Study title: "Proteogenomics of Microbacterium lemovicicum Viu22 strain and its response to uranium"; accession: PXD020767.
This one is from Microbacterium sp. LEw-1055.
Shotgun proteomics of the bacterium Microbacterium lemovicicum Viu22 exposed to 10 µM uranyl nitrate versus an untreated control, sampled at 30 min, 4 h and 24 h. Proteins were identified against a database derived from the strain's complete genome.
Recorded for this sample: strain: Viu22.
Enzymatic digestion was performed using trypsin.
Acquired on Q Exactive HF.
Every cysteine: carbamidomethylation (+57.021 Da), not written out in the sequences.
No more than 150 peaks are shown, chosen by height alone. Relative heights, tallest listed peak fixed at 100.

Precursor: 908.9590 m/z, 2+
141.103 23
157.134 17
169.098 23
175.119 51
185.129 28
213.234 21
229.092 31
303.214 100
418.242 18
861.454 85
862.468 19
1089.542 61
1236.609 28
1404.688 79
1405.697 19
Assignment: ALNNPAFNNPAFQDKR
ID confidence: 0.99
Modifications: none
Monoisotopic mass: 1815.9016 Da
Error: +1.0 ppm
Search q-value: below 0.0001
Order not fixed by the main ion series: A1-L2, P5-A6, P10-Q13
Identified fragments:
* 141.103 = int PA-CO
* 157.134 = a2
* 169.098 = int PA
* 175.119 = y1
* 185.129 = b2
* 229.092 = int NN
* 303.214 = y2
* 418.242 = y3
* 861.454 = y7
* 1089.542 = y9
* 1236.609 = y10
* 1404.688 = y12
* 1405.697 = y12 M+1